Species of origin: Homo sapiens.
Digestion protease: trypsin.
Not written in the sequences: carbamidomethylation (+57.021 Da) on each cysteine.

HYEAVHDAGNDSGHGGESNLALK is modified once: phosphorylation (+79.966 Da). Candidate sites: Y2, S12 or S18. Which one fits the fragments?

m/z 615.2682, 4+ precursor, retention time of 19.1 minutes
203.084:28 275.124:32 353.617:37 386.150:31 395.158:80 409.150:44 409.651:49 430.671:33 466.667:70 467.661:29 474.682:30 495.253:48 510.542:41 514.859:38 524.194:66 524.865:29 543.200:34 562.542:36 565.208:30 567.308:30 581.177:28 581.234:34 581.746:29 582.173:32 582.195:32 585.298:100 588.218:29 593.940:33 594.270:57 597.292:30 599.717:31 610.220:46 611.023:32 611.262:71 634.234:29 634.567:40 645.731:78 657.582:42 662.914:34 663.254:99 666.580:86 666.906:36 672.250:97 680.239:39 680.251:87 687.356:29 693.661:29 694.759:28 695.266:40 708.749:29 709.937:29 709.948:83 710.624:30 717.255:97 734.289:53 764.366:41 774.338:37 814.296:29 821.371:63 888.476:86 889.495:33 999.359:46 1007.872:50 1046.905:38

The peptide is HY(ph)EAVHDAGNDSGHGGESNLALK, with the modification on Y2. Supporting ion data: b7²⁺ at 466.667, y12²⁺ at 585.298 and y17²⁺ at 821.371. Fit: Y2, not S12. Putting the modification on Y2 matches y12²⁺ at 585.298, b13²⁺ at 717.255 and y9 at 888.476; putting it on S18 does not.

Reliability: 99%
Fragment matches: 888.476 y9 | 585.298 y12²⁺ | 821.371 y17²⁺ | 774.338 y22³⁺ | 581.177 b4 | 680.239 b5 | 409.150 b6²⁺ | 466.667 b7²⁺ | 717.255 b13²⁺ | 524.194 b14³⁺ | 814.296 b15²⁺ | 543.200 b15³⁺ | 634.234 b18³⁺ | 1007.872 b19²⁺ | 672.250 b19³⁺ | 709.948 b20³⁺ | 708.749 b13-NH3²⁺ | 999.359 b19-NH3²⁺ | 634.567 b18³⁺ iso1